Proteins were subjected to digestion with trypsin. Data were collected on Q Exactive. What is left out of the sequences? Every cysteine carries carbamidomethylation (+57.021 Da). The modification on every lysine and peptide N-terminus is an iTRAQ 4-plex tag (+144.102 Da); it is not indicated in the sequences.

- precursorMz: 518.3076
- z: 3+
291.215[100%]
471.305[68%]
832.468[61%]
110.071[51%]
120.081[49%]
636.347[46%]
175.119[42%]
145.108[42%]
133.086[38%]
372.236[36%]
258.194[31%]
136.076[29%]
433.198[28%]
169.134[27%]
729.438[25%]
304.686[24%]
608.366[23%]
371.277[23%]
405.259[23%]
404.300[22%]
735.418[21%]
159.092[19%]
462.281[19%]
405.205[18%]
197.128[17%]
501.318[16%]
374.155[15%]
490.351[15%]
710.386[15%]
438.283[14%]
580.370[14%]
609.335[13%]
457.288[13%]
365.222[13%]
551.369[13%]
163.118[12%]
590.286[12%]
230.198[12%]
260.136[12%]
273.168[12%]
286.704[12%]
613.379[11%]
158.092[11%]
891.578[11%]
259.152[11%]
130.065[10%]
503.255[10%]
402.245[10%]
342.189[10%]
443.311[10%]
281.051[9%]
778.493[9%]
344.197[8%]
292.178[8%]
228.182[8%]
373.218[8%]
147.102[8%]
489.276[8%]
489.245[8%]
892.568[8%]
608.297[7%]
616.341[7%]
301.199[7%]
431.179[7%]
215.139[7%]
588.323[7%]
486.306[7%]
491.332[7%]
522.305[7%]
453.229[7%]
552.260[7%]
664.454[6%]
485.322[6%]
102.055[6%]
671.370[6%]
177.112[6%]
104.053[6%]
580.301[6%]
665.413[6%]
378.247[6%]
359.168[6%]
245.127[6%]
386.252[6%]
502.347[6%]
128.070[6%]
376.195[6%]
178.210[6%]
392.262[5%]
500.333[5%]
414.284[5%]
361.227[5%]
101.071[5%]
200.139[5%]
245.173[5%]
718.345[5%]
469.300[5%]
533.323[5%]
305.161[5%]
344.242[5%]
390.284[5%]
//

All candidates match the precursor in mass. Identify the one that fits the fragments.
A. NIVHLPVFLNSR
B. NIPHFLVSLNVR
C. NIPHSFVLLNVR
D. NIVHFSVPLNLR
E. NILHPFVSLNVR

Pick A, NIVHLPVFLNSR. b and y ions matched to peaks: 12 for A, 4 for B, 4 for C, 7 for D and 5 for E.

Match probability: 99%
Peak assignments:
m/z 175.119: y_1
m/z 376.195: y_3
m/z 489.276: y_4
m/z 636.347: y_5
m/z 735.418: y_6
m/z 832.468: y_7
m/z 259.152: b_1
m/z 372.236: b_2
m/z 471.305: b_3
m/z 608.366: b_4
m/z 304.686: b_4 2+
m/z 361.227: b_5 2+
m/z 158.092: y_1-NH3
m/z 245.127: y_2-NH3
m/z 359.168: y_3-NH3
m/z 344.242: a_2
m/z 443.311: a_3
m/z 580.370: a_4
m/z 344.197: PVF internal
m/z 110.071: imm(H)
m/z 120.081: imm(F)
m/z 145.108: intact tag